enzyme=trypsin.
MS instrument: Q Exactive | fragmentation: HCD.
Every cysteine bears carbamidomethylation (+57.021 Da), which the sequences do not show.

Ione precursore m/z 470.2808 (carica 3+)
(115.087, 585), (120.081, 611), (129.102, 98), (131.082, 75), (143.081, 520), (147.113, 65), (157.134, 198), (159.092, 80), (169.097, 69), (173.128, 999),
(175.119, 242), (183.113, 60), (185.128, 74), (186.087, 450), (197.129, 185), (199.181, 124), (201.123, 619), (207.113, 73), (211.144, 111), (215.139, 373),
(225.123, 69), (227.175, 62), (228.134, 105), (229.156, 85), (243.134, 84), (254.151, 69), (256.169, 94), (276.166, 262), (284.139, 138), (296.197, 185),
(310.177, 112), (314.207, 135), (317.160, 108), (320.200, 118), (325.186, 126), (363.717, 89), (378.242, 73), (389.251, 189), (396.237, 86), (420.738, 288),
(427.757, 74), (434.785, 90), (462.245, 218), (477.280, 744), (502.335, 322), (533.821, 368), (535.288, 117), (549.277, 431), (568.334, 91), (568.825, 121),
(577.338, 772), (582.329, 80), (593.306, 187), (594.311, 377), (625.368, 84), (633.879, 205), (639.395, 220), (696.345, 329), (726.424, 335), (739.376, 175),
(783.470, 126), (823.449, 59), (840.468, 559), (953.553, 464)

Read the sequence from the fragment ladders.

The precursor ion (m/z 470.2808, charge 3+) has a neutral mass of 1407.821 Da.

y series, read from the C-terminus, beginning at water plus a proton (19.018):
y1 175.119: +156.101 = R
y2 276.166: +101.047 = T
y3 389.251: +113.085 = L/I
y4 502.335: +113.084 = L/I
y5 639.395: +137.060 = H
y6 726.424: +87.029 = S
y7 840.468: +114.044 = N
y8 953.553: +113.085 = L/I
Last y ion to whole peptide (MH+): 455.27 = an unresolved gap

Putting the steps together: [gap 455.27]LNSHLLTR. This is not a full sequence. L = Leu or Ile.

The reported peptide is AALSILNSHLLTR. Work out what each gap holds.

455.27: AALSI, 455.274 by calculation
Whole peptide: calculated 1407.820 Da, measured 1407.821.

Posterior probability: 0.99
Ion assignments:
  175.119 y1
  276.166 y2
  389.251 y3
  502.335 y4
  639.395 y5
  320.200 y5++
  726.424 y6
  363.717 y6++
  840.468 y7
  420.738 y7++
  953.553 y8
  477.280 y8++
  533.821 y9++
  577.338 y10++
  633.879 y11++
  143.081 b2
  823.449 y7-NH3
  568.334 y10-H2O++
  568.825 y10-NH3++
  625.368 y11-NH3++
  325.186 b4-H2O
  115.087 a2
  157.134 int. AL-CO
  173.128 int. LS-CO
  183.113 int. LS-H2O
  185.128 int. AL
  197.129 int. LT-H2O
  199.181 int. IL-CO
  201.123 int. LS
  215.139 int. LT
  227.175 int. IL
  228.134 int. LN
  296.197 int. LSI-H2O
  314.207 int. LSI